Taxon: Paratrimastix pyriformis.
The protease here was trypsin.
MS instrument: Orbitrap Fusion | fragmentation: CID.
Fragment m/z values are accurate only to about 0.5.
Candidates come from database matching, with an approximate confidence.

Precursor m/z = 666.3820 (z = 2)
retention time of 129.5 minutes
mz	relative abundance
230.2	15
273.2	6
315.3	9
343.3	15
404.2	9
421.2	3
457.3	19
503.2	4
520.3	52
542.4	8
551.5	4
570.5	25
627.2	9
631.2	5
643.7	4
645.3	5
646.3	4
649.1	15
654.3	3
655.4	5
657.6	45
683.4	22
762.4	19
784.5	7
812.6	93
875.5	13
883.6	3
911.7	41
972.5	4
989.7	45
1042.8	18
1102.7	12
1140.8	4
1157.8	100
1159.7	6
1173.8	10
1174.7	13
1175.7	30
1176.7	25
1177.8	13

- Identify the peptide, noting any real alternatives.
  (tmt)-LNLLEVMDR - very high, 99%

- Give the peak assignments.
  {"y2-NH3": 273.2, "a1": 315.3, "b1": 343.3, "y3-NH3": 404.2, "y3": 421.2, "b2": 457.3, "y4-NH3": 503.2, "y4": 520.3, "a3": 542.4, "b3": 570.5, "y5-H2O": 631.2, "p-H2O²⁺": 657.6, "b4": 683.4, "y6": 762.4, "a5": 784.5, "b5": 812.6, "y7": 875.5, "a6": 883.6, "b6": 911.7, "y8-NH3": 972.5, "y8": 989.7, "b7": 1042.8, "b8-NH3": 1140.8, "b8": 1157.8}

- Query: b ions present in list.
  b1, b2, b3, b4, b5, b6, b7 and b8.

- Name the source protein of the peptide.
  Hercynylcysteine sulfoxide lyase (PAPYR_1008, A0ABQ8UU57), residues 62 to 70.